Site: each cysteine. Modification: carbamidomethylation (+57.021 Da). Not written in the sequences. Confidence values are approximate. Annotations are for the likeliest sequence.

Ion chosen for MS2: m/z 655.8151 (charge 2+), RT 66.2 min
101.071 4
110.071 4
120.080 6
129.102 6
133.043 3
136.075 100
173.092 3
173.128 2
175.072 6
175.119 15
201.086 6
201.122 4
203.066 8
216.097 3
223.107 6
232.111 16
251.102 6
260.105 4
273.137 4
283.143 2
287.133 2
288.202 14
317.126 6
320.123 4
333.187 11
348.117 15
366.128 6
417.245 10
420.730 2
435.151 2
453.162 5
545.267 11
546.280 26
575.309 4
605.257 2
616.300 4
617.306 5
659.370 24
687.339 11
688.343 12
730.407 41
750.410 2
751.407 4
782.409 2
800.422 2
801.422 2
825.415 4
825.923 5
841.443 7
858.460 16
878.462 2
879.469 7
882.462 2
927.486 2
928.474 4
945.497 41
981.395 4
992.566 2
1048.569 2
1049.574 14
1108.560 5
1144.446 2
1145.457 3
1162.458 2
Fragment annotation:
y1 +R 175.12
y2 +L 288.20
y3 +E 417.25
y5 +LE 659.37
y6 +A 730.41
y7 +Q 858.46
y8 +S 945.50
y9 +Y 1108.56
b2 +DS 203.07
b3 +Y 366.13
b4 +S 453.16
y7-NH3 841.44
y7-H2O^2+ 420.73
y8-H2O 927.49
y8-NH3 928.47
b3-H2O 348.12
b4-H2O 435.15
a2 175.07
SQ internal 216.10
SY-CO internal 223.11
SY internal 251.10
SQA internal 287.13
immonium Q 101.07
immonium Y 136.08
What it could be:
  DSYSQALEELR - 99%
Formula: C55H87N15O22 | Precursor mass error: +0.5 ppm | Explained intensity: 61% | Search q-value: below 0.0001 | Observed mass: 1309.616 Da
Apparently also in the isolation window: DFGHFYGSSYIAAPDGTR (3+, m/z 654.30): b3 320.12, y3 333.19, y5 545.27, y6 616.30, y7 687.34, y8 800.42

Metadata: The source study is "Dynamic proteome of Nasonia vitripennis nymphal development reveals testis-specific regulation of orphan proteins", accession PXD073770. Species: Nasonia vitripennis. Proteolysis was carried out with trypsin. The instrument in this experiment was Q Exactive HF.